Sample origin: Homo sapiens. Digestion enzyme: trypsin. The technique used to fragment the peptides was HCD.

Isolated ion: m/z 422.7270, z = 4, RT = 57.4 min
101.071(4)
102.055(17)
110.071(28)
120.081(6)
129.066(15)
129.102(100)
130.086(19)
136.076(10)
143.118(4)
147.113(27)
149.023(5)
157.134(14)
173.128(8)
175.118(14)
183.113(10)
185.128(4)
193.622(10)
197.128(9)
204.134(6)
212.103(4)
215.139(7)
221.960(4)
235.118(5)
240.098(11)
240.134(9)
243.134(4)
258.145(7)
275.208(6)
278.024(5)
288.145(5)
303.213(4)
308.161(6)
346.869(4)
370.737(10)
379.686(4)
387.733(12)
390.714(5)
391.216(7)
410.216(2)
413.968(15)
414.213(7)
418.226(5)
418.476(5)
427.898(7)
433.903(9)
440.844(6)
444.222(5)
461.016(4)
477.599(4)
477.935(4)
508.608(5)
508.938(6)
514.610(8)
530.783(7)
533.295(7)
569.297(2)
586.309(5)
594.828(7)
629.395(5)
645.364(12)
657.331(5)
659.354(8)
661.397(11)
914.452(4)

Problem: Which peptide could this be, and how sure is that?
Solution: EQIEKERLEEEKK
P(correct): 99%
Also possible: n/a

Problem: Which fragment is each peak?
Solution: y1-H2O+ 129.102, y1+ 147.113, y1-NH3+ 130.086, a1+ 102.055, b2-H2O+ 240.098, y3-H2O++ 193.622, y10++ 659.354, y4+ 533.295, y9++ 594.828, y8++ 530.783, y4-H2O++ 258.145, y2+ 275.208, precursor-H2O++++ isotope 418.476, precursor-H2O++++ 418.226, y11+++ isotope 477.935, y11+++ 477.599, imm(Q) 101.071, b9-H2O++ 569.297

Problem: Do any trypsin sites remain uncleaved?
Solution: Total missed: 3 (after K5, R7 and K12).